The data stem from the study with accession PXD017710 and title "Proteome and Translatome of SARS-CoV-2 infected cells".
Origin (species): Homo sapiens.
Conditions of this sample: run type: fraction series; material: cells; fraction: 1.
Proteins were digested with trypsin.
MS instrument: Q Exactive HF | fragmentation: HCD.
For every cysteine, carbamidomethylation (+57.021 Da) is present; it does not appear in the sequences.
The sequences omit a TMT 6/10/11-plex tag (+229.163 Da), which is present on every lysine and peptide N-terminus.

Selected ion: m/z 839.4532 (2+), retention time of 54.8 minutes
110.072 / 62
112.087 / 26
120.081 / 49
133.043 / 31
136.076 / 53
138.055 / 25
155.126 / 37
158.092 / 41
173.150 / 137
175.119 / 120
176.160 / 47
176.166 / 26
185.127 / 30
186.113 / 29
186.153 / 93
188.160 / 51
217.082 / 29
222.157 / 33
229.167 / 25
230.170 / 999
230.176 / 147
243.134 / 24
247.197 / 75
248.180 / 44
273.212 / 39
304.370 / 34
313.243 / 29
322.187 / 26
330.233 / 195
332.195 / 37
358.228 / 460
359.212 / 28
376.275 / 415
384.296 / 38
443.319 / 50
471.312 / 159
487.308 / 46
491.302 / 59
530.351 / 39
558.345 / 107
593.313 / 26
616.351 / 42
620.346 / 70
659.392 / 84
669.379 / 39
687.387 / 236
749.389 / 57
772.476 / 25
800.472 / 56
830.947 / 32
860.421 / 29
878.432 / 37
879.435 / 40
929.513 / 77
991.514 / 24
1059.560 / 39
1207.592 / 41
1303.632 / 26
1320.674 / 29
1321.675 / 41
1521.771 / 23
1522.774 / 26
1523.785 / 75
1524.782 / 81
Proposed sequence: QLSEIEEEDK
P(correct): 0.99
Molecular formula: C66[13C]8H122N14[15N]2O27; Theoretical neutral mass: 1676.8874 Da; Matched intensity: 65%; Protein: Nesprin-2 (SYNE2, Q8WXH0); Taxon: Homo sapiens; Precursor neutral mass: 1676.892 Da; Order taken from the database: none
Peaks accounted for:
  376.28 y1
  491.30 y2
  620.35 y3
  749.39 y4
  878.43 y5
  991.51 y6
  1207.59 y8
  1320.67 y9
  358.23 b1
  471.31 b2
  558.35 b3
  687.39 b4
  800.47 b5
  929.51 b6
  860.42 y5-H2O
  669.38 b4-H2O
  330.23 a1
  443.32 a2
  530.35 a3
  659.39 a4
  772.48 a5
  217.08 int SE
  243.13 int EI
  230.17 intact tag
  879.44 y5 isotope
  1321.68 y9 isotope